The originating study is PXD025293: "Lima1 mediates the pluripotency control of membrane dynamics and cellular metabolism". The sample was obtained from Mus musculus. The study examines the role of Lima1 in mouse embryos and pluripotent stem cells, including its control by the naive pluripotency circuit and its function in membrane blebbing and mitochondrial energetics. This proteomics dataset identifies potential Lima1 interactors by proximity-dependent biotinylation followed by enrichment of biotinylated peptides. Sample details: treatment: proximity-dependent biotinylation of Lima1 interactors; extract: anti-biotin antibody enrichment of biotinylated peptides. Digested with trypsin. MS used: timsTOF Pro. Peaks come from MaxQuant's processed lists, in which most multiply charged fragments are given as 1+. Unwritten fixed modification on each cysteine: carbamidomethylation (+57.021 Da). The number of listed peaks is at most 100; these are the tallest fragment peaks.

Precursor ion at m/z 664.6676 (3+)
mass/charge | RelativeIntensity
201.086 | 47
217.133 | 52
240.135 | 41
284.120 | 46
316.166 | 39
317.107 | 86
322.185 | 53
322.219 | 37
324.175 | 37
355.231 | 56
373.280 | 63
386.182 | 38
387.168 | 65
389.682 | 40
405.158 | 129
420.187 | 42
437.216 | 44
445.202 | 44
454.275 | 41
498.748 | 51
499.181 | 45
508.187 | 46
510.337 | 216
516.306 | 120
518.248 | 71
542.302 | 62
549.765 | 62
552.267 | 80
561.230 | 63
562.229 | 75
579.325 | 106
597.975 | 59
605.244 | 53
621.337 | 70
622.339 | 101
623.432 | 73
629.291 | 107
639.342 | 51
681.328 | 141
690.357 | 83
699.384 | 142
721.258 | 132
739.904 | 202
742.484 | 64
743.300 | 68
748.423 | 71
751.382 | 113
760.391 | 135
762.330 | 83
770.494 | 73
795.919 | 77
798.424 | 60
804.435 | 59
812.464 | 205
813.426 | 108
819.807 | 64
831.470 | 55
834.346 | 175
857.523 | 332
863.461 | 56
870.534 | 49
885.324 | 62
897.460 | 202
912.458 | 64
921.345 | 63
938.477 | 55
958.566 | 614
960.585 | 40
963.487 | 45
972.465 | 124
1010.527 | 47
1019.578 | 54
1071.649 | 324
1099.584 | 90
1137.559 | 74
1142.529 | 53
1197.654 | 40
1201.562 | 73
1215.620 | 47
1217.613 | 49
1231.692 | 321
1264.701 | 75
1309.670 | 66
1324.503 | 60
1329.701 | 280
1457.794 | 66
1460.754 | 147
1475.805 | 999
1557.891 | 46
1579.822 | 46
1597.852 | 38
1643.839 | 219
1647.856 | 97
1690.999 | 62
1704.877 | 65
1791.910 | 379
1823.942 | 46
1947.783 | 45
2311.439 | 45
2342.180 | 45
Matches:
- AESGGDPFCITSFLHLLK: 0.99
Precursor error: -0.6 ppm
Backbone bonds with an ion: 13 of 17
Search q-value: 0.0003
Source protein: Dystonin (Dst, Q91ZU6)
Organism: Mus musculus
Observed mass: 1990.981 Da
Stretches of unproven order: A1-E2, P7-F8, L16-K18
Annotated peaks: 201.086 -> b2, 317.107 -> SGGD internal, 373.280 -> y3, 405.158 -> PFC internal, 499.181 -> b6-H2O, 510.337 -> y4, 597.975 -> y16+++, 623.432 -> y5, 743.300 -> b8-H2O, 770.494 -> y6, 795.919 -> y13++, 857.523 -> y7, 921.345 -> b9, 958.566 -> y8, 1071.649 -> y9, 1231.692 -> y10, 1457.794 -> y12-H2O, 1475.805 -> y12, 1647.856 -> y14, 1704.877 -> y15, 1791.910 -> y16